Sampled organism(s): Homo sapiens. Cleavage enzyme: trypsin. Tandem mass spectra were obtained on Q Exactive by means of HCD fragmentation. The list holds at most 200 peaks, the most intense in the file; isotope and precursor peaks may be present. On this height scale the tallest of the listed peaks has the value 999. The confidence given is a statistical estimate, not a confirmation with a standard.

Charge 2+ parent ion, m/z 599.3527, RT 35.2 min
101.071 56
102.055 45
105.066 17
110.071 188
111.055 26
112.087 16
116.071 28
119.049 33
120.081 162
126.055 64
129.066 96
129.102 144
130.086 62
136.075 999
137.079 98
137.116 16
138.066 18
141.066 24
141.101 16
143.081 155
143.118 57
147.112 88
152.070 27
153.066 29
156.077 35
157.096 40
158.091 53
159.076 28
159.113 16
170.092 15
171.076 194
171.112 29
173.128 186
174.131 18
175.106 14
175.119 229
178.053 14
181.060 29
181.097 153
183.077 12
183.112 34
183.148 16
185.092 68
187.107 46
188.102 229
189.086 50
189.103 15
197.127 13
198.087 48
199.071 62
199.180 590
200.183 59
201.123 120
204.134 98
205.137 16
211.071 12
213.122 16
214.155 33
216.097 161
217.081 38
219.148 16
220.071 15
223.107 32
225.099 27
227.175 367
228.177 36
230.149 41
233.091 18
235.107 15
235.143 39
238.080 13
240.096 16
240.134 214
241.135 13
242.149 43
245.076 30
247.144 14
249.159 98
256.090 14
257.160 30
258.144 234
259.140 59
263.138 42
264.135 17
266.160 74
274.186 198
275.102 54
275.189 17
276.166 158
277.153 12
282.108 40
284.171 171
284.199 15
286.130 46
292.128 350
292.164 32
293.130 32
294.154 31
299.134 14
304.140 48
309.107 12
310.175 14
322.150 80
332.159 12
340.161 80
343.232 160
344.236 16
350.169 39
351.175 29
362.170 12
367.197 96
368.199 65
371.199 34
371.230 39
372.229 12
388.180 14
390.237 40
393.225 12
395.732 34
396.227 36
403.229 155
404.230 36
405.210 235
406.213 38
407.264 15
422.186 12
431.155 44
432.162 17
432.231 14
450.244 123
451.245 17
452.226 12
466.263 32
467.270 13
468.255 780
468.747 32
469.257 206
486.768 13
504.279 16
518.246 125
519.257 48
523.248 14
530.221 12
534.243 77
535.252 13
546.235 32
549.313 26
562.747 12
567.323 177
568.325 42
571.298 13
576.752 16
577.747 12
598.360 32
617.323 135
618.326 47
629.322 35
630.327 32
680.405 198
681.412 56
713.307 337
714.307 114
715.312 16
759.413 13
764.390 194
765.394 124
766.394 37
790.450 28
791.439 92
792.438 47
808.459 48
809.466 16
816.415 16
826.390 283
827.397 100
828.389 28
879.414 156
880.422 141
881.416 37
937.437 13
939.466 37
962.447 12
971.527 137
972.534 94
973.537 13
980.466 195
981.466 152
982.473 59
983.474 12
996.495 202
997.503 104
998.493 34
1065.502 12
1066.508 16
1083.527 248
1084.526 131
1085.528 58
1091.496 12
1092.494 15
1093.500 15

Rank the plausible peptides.
ILYQIVPSHK - 0.99

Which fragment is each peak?
147.112 → y1 +K
284.171 → y2 +H
371.199 → y3 +S
468.255 → y4 +P
567.323 → y5 +V
680.405 → y6 +I
808.459 → y7 +Q
971.527 → y8 +Y
227.175 → b2 +IL
390.237 → b3 +Y
129.102 → y1-H2O
130.086 → y1-NH3
266.160 → y2-H2O
450.244 → y4-H2O
549.313 → y5-H2O
790.450 → y7-H2O
791.439 → y7-NH3
395.732 → y7-H2O^2+
372.229 → b3-H2O
199.180 → a2
304.140 → internal-PSH-H2O
322.150 → internal-PSH
405.210 → internal-LYQ
504.279 → internal-YQIV
101.071 → imm. Q
110.071 → imm. H
136.075 → imm. Y
137.079 → imm. Y M+1
200.183 → a2 M+1
228.177 → b2 M+1
406.213 → internal-LYQ M+1
451.245 → y4-H2O M+1
469.257 → y4 M+1
568.325 → y5 M+1
681.412 → y6 M+1
792.438 → y7-NH3 M+1
809.466 → y7 M+1
972.534 → y8 M+1
973.537 → y8 M+2

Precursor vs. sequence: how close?
The calculated value is m/z 599.3531, and the resulting error is -0.7 ppm.

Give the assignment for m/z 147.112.
Assignment for m/z 147.112: y1, i.e. the last residue (K), charge 1+.